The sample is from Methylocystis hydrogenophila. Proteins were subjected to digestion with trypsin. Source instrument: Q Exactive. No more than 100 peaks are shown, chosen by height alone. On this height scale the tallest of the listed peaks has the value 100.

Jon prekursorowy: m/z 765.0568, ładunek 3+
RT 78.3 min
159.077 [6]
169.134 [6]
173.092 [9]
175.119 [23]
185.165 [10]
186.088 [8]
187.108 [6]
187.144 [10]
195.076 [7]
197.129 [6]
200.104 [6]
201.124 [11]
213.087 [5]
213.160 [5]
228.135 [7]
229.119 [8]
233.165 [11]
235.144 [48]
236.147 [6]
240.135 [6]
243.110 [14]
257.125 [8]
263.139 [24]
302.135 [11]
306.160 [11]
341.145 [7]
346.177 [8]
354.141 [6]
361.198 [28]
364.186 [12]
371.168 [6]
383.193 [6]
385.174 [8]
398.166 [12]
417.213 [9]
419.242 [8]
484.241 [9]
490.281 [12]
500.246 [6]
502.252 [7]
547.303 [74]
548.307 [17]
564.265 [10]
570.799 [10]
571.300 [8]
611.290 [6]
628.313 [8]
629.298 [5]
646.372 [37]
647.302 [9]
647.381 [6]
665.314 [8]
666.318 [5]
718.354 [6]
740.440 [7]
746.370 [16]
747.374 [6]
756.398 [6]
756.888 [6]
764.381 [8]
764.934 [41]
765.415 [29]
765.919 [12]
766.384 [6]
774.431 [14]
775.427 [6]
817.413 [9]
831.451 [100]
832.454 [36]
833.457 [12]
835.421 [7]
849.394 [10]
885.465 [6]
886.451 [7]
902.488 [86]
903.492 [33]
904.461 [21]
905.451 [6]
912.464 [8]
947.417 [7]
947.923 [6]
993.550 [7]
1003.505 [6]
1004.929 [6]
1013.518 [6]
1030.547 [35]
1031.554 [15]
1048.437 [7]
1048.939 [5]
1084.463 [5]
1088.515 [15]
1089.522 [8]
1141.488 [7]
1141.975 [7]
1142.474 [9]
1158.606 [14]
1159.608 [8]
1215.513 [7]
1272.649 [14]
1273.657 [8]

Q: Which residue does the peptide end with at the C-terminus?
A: That is arginine (R).

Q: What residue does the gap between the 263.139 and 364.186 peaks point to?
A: Difference 101.047, in line with threonine (T) (residue mass 101.048).

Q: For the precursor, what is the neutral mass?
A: Evaluating 3 × (m/z − 1.00728) gives 2292.149 Da.

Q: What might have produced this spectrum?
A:
1. YVTAETVASVNQQAGQVGALMR, 0.99

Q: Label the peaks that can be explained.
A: 175.12: y1 | 306.16: y2 | 419.24: y3 | 490.28: y4 | 547.30: y5 | 646.37: y6 | 774.43: y7 | 831.45: y8 | 902.49: y9 | 1030.55: y10 | 1158.61: y11 | 1272.65: y12 | 263.14: b2 | 364.19: b3 | 564.27: b5 | 665.31: b6 | 835.42: b8 | 885.47: y9-NH3 | 1013.52: y10-NH3 | 628.31: y12-NH3^2 | 756.40: y15-H2O^2 | 756.89: y15-NH3^2 | 346.18: b3-H2O | 417.21: b4-H2O | 647.30: b6-H2O | 746.37: b7-H2O | 817.41: b8-H2O | 1003.51: b10-H2O | 235.14: a2 | 159.08: internal AS | 173.09: internal TA | 186.09: internal GQ | 187.11: internal SV | 200.10: internal QA | 201.12: internal VT | 228.14: internal QV | 243.11: internal NQ | 257.13: internal QQ | 302.14: internal TAE | 371.17: internal NQQ | 236.15: a2+i | 548.31: y5+i | 647.38: y6+i | 666.32: b6+i | 747.37: b7-H2O+i | 775.43: y7+i | 832.45: y8+i | 833.46: y8+2i | 903.49: y9+i | 1031.55: y10+i | 1159.61: y11+i | 1273.66: y12+i